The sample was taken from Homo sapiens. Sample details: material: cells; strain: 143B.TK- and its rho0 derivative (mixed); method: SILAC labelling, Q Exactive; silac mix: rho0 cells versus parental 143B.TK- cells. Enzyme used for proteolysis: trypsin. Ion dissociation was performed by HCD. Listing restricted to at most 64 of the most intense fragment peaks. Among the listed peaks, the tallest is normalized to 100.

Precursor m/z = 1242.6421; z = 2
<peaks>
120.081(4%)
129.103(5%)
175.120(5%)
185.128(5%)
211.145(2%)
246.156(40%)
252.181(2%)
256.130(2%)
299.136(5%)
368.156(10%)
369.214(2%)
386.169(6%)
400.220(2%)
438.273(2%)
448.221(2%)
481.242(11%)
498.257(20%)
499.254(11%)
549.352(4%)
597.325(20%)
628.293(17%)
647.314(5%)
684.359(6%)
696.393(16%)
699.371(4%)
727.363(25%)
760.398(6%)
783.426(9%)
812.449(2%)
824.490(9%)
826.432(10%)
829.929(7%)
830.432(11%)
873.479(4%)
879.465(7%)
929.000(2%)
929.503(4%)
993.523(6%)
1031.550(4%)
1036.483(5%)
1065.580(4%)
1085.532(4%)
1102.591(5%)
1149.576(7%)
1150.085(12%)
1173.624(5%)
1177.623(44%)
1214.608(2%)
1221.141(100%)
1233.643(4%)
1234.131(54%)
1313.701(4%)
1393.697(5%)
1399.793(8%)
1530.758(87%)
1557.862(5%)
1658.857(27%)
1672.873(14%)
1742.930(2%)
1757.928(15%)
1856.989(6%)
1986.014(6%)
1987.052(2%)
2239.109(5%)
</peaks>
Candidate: (+43.01)-SPASIEVVKPMEAASAILSQADAR (confident, 99%)
Molecular formula: C105H178N30O37S; Matched intensity: 68%; Cleavages seen: 16 of 23; From protein: Guanine nucleotide-binding protein-like 3 (GNL3, Q9BVP2); Residues: 324-347; Species: Homo sapiens; Order not fixed by the main ion series: P2-A3, P10-E12, S15-A16, S19-D22
Marked peaks:
175.12 → y1
185.13 → AI internal
246.16 → y2
256.13 → PAS internal
299.14 → b3
368.16 → b4-18
369.21 → PASI internal
386.17 → b4
400.22 → LSQA internal
481.24 → b5-18
498.26 → PASIE internal
499.25 → b5
597.33 → PASIEV internal
628.29 → b6
647.31 → y6
699.37 → a7
727.36 → b7
760.40 → y7
826.43 → b8
829.93 → y16^2
830.43 → y16^2+i
873.48 → y8
879.47 → y17^2
929.00 → y18^2
929.50 → y18^2+i
993.52 → y19^2
1031.55 → y10
1102.59 → y11
1173.62 → y12
1177.62 → y23^2
1233.64 → p-18^2
1234.13 → p-17^2
1530.76 → y15
1658.86 → y16
1757.93 → y17
1856.99 → y18
1986.01 → y19
2239.11 → b22